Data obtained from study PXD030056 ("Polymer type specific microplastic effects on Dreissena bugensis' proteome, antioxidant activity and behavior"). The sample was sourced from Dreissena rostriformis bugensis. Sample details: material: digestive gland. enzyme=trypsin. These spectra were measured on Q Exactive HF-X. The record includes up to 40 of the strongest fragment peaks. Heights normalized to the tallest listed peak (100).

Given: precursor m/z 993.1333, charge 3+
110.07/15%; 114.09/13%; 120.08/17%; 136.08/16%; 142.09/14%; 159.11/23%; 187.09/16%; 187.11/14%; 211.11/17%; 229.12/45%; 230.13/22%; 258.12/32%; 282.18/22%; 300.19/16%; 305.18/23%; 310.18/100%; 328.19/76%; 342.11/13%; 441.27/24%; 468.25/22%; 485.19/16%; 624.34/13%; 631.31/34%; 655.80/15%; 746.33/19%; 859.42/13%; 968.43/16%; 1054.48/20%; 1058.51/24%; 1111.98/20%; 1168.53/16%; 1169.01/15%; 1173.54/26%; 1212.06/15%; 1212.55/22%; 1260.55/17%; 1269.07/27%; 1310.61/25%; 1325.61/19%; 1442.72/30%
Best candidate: [+42.0106]-VSVLNSIDTAHEDMIHDAQLDYYGTK (0.99)
Formula: C129H197N33O46S
Theoretical neutral mass: 2976.3811 Da
Bond coverage: 16 of 25
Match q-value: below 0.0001
From protein: Protein SEC13 homolog (DPMN_000425, A0A9D4MIZ0)
Stretches of unproven order: N5-S6, T9-A10, H11-I15, A18-Q19, G24-K26
What each peak is: [(110.07, "imm(H)"), (114.09, "a1"), (136.08, "imm(Y)"), (142.09, "b1"), (159.11, "int SV-CO"), (187.11, "int SV"), (211.11, "b2-H2O"), (229.12, "b2"), (300.19, "a3"), (305.18, "y3"), (310.18, "b3-H2O"), (328.19, "b3"), (441.27, "b4"), (468.25, "y4"), (624.34, "b6-H2O"), (631.31, "y5"), (655.80, "y11++"), (746.33, "y6"), (859.42, "y7"), (968.43, "y16++"), (1054.48, "y18++"), (1058.51, "y9"), (1111.98, "y19++"), (1168.53, "y20++"), (1173.54, "y10"), (1260.55, "y22-NH3++"), (1269.07, "y22++"), (1310.61, "y11"), (1325.61, "y23++")]